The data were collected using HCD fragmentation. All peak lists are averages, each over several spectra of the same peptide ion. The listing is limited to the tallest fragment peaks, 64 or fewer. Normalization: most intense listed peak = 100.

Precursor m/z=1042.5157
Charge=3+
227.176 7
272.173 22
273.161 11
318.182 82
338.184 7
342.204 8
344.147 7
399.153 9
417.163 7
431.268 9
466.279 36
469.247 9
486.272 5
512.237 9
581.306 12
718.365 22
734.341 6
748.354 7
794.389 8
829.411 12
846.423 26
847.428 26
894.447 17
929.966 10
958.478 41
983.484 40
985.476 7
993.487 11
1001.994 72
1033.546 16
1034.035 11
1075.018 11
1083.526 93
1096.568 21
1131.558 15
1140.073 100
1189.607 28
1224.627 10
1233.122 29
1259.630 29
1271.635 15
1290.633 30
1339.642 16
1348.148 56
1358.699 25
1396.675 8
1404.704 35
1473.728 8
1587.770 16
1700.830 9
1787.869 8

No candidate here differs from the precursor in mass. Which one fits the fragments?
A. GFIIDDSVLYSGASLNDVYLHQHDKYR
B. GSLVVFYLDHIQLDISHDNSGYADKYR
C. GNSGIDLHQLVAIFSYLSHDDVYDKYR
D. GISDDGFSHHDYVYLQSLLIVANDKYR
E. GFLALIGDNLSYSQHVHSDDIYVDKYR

GFIIDDSVLYSGASLNDVYLHQHDKYR, candidate A.

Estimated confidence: 0.99
Fragment matches: 338.18 [y2 +YR], 466.28 [y3 +K], 581.31 [y4 +D], 718.37 [y5 +H], 846.42 [y6 +Q], 983.48 [y7 +H], 1096.57 [y8 +L], 1259.63 [y9 +Y], 1358.70 [y10 +V], 1473.73 [y11 +D], 1587.77 [y12 +N], 794.39 [y12 2+], 894.45 [y14 2+ +SL], 929.97 [y15 2+ +A], 958.48 [y16 2+ +G], 1001.99 [y17 2+ +S], 1083.53 [y18 2+ +Y], 1140.07 [y19 2+ +L], 1189.61 [y20 2+ +V], 1233.12 [y21 2+ +S], 1290.63 [y22 2+ +D], 1348.15 [y23 2+ +D], 318.18 [b3 +GFI], 431.27 [b4 +I], 748.35 [b7 +DDS], 847.43 [b8 +V], 993.49 [y17-NH3 2+], 1075.02 [y18-NH3 2+], 1339.64 [y23-NH3 2+], 829.41 [b8-H2O], 1131.56 [b21-H2O 2+], 227.18 [internal II], 342.20 [internal IID], 344.15 [internal IDD], 417.16 [internal DDSV]